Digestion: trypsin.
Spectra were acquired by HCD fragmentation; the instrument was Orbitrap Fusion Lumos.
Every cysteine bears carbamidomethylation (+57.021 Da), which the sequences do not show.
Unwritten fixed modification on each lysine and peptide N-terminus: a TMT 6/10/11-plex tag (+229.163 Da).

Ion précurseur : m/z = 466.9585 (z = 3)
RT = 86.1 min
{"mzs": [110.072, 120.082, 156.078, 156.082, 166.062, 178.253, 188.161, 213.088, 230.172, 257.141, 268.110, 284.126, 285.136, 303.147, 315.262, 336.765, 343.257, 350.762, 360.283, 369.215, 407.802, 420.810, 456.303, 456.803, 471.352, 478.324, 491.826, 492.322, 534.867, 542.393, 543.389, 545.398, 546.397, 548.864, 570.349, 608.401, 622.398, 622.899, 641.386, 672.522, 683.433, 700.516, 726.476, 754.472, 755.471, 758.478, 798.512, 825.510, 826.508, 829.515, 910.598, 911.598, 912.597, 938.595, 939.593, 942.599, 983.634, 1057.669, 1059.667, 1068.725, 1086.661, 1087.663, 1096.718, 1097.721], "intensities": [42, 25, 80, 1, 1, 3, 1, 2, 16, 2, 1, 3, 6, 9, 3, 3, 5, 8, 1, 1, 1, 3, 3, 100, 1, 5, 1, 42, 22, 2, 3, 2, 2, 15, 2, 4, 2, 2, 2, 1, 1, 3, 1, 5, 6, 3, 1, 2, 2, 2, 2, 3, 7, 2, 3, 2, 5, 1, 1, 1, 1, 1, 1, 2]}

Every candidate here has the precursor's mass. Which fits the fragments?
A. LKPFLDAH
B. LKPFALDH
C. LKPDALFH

Option C. Compare the matched b and y ions: 5 for A, 5 for B and 12 for C.

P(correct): 98%
Identified fragments:
y1: 156.078
y2: 303.147
b1: 343.257
b2: 700.516
b2²⁺: 350.762
b4: 912.597
b4²⁺: 456.803
b5: 983.634
b5²⁺: 492.322
b6: 1096.718
b6²⁺: 548.864
b7²⁺: 622.398
y2-H2O: 285.136
a1: 315.262
a2: 672.522
a6: 1068.725
int PD: 213.088
int PDA: 284.126
int KPD: 570.349
int KPDA: 641.386
H immonium: 110.072
F immonium: 120.082
whole tag: 230.172
b7²⁺+i: 622.899
b6+i: 1097.721